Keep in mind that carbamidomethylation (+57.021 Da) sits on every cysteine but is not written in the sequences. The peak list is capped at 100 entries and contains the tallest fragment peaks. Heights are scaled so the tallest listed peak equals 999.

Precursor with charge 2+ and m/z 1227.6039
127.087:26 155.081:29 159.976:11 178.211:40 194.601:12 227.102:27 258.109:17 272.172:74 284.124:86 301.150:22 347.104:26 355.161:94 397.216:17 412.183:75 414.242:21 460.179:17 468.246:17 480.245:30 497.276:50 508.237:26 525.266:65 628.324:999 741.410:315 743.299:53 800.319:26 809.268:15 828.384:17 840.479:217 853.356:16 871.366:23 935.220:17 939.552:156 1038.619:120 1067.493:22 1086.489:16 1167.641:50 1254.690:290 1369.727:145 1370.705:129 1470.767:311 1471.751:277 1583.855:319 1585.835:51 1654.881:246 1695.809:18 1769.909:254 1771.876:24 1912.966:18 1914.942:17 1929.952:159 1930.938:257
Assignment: GPEQLCDALTDSEVVVIPAGMPR
How sure: almost certain
PTMs: only the fixed ones; Molecular formula: C104H172N28O36S2; Bond coverage: 17 of 22; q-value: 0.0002; Protein: Malate dehydrogenase (LOC113495992, A0A7E5VRR1); Residues: 87-109; Species: Trichoplusia ni
Peaks accounted for:
* 127.09 = a2
* 155.08 = b2
* 227.10 = internal PE
* 258.11 = internal EQ
* 272.17 = y2
* 284.12 = b3
* 347.10 = internal CDA
* 355.16 = internal PEQ
* 412.18 = b4
* 468.25 = internal PEQL
* 497.28 = a5
* 508.24 = b5-NH3
* 525.27 = b5
* 628.32 = y6
* 741.41 = y7
* 743.30 = internal PEQLCD
* 800.32 = b7
* 840.48 = y8
* 853.36 = b8-H2O
* 871.37 = b8
* 939.55 = y9
* 1038.62 = y10
* 1067.49 = b10-H2O
* 1167.64 = y11
* 1254.69 = y12
* 1369.73 = y13
* 1470.77 = y14
* 1583.86 = y15
* 1654.88 = y16
* 1695.81 = b16-H2O
* 1769.91 = y17
* 1929.95 = y18

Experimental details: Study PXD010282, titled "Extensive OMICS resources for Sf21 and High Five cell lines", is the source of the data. The study's record names Spodoptera frugiperda and Trichoplusia ni. Recorded for this sample: strain: High Five; material: cells; extract: tryptic peptides, high pH reversed-phase prefractionated; method: MaxQuant Andromeda peak list, HCD FTMS. The peptides come from proteins digested with trypsin. Where isotope peaks gave a fragment's charge, it was converted to its singly charged m/z.